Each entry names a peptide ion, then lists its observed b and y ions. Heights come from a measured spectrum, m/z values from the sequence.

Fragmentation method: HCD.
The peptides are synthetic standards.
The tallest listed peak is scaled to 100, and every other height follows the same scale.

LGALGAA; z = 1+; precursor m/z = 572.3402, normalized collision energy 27
161.092 16 y2+
171.113 23 b2+
218.114 15 y3+
242.150 20 b3+
355.234 18 b4+
402.235 20 y5+
412.255 100 b5+
483.293 100 b6+

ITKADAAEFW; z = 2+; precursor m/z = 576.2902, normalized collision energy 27
205.097 100 y1+
215.139 7 b2+
343.234 2 b3+
352.166 73 y2+
400.711 9 b8++
414.271 3 b4+
474.245 3 b9++
481.208 2 y3+
529.298 7 b5+
552.245 1 y4+
600.335 8 b6+
671.372 15 b7+
800.415 79 b8+
809.346 1 y7+
937.441 17 y8+
947.483 74 b9+
1038.489 13 y9+

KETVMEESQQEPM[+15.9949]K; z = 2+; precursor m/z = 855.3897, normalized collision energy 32
147.113 9 y1+
258.145 22 b2+
294.148 8 y2+
359.193 10 b3+
391.201 100 y3+
458.261 14 b4+
520.244 9 y4+
589.301 10 b5+
648.302 4 y5+
718.344 10 b6+
776.361 3 y6+
847.387 18 b7+
863.393 14 y7+
934.419 6 b8+
992.435 14 y8+
1062.477 9 b9+
1121.478 23 y9+
1190.536 8 b10+
1252.518 26 y10+
1319.578 38 b11+
1351.587 6 y11+
1452.635 16 y12+

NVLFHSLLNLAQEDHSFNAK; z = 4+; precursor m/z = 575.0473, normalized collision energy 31
147.113 40 y1+
214.119 50 b2+
218.150 20 y2+
332.193 10 y3+
352.180 15 y6++
409.693 5 y7++
479.261 15 y4+
538.244 20 y9++
566.293 45 y5+
573.762 100 y10++
608.639 90 y16+++
630.304 45 y11++
657.662 20 y17+++
687.326 50 y12++
695.357 55 y18+++
703.352 40 y6+
743.868 25 y13++
800.410 20 y14++
818.379 30 y7+
843.926 50 y15++
912.455 20 y16++
924.530 5 b8+
947.422 40 y8+
1038.573 5 b9+
1075.480 35 y9+
1146.517 45 y10+

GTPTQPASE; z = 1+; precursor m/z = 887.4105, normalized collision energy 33
148.060 3 y1+
159.076 2 b2+
235.092 17 y2+
256.129 11 b3+
306.130 5 y3+
357.177 5 b4+
403.182 100 y4+
485.235 11 b5+
531.241 7 y5+
582.288 5 b6+
653.325 3 b7+
729.341 25 y7+

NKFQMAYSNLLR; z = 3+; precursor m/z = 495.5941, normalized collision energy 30
175.119 25 y1+
243.145 8 b2+
259.640 7 b4++
288.203 17 y2+
301.685 3 y5++
325.160 5 b5++
360.679 3 b6++
383.216 5 y6++
390.214 5 b3+
401.287 16 y3+
515.330 38 y4+
518.272 38 b4+
602.362 100 y5+
649.313 24 b5+
685.866 2 y11++
720.350 21 b6+
765.425 88 y6+
836.462 23 y7+
883.413 3 b7+
967.503 4 y8+

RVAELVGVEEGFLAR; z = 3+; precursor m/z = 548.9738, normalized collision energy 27
175.119 6 y1+
246.156 19 y2+
253.658 1 y4++
334.708 6 b6++
359.240 20 y3+
363.219 18 b7++
411.211 4 y7++
412.753 10 b8++
456.257 8 b4+
460.745 2 y8++
477.274 5 b9++
506.309 16 y4+
541.796 2 b10++
563.330 70 y5+
569.341 51 b5+
668.409 48 b6+
692.373 63 y6+
725.430 100 b7+
821.415 81 y7+
824.499 41 b8+
920.484 4 y8+
953.541 17 b9+
977.505 31 y9+
1139.605 4 b11+
1286.674 1 b12+

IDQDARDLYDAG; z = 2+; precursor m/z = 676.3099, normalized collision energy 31
147.076 88 y2+
229.118 78 b2+
262.103 34 y3+
357.177 28 b3+
407.688 13 b7++
464.230 16 b8++
603.275 49 b10++
699.342 37 b6+
814.369 57 b7+
880.416 37 y8+
927.453 100 b8+
995.443 45 y9+
1090.516 81 b9+
1123.501 33 y10+
1205.543 94 b10+
1238.528 38 y11+

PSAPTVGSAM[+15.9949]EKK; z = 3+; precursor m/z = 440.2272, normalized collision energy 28
147.113 10 y1+
185.092 14 b2+
256.129 23 b3+
275.208 19 y2+
276.147 2 y4++
311.665 8 y5++
353.182 5 b4+
355.181 16 y6++
383.692 40 y7++
404.250 4 y3+
433.226 10 y8++
454.230 70 b5+
483.750 3 y9++
532.276 80 y10++
551.286 14 y4+
553.298 9 b6+
567.795 25 y11++
610.320 7 b7+
611.311 40 y12++
622.323 18 y5+
697.352 2 b8+
709.355 23 y6+
766.376 100 y7+
768.389 6 b9+
865.445 13 y8+
966.492 7 y9+
1063.545 3 y10+